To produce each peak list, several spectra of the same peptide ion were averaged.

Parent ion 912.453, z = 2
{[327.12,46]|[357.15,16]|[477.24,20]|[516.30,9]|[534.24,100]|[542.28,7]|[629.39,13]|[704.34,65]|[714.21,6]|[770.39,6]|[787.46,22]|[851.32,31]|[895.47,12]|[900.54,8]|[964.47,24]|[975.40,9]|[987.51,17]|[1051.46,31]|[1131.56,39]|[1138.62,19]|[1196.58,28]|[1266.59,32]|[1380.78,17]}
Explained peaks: 534.24 -> y6+; 704.34 -> y8+; 1266.59 -> y14+; 851.32 -> y9+; 1051.46 -> y11+; 964.47 -> y10+; 477.24 -> y5+; 1138.62 -> y12+; 1380.78 -> y15+; 629.39 -> b6+ or y7-H2O+; 516.30 -> y6-H2O+
Rank 1: AIMQNAGSSLM[Oxidation]GIGTATGK
Match confidence: confident, 99%
PTMs: oxidation on M11; Monoisotopic mass: 1822.8917 Da; Bond coverage: 9 of 18; Order not shown by the fragments: A1-Q4, A6-G7, G12-I13, T15-K19

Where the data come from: Sample: Zea mays. Fragmentation mode: HCD. The fragment scans are low resolution (about ±0.5 m/z).